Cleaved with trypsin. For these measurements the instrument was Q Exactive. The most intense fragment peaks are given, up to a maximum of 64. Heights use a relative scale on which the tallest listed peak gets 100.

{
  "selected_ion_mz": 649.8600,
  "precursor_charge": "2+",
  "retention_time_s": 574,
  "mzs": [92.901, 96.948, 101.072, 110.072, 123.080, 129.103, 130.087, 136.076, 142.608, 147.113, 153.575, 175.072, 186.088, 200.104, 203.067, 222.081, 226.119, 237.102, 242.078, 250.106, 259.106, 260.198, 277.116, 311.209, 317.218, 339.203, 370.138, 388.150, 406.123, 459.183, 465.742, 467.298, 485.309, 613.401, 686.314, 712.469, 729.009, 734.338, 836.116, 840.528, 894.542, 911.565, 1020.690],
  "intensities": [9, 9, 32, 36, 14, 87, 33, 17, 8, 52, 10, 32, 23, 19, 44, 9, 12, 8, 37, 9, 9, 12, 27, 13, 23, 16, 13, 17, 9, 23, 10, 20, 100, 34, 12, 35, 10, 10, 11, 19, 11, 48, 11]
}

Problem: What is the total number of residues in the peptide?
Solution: Its length is 13 residues.

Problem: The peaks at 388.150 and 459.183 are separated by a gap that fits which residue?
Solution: The distance between the peaks is 71.033, which fits the residue mass of alanine (A), 71.037.

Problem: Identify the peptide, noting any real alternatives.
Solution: DSGQAQVKPAGLK 0.99

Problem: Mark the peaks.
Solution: {"147.113": "y1", "260.198": "y2", "317.218": "y3", "485.309": "y5", "613.401": "y6", "712.469": "y7", "840.528": "y8", "911.565": "y9", "203.067": "b2", "388.150": "b4", "459.183": "b5", "686.314": "b7", "129.103": "y1-H2O", "130.087": "y1-NH3", "894.542": "y9-NH3", "242.078": "b3-H2O", "370.138": "b4-H2O", "175.072": "a2", "186.088": "int. GQ", "200.104": "int. QA", "226.119": "int. PAG", "339.203": "int. PAGL", "101.072": "immonium Q"}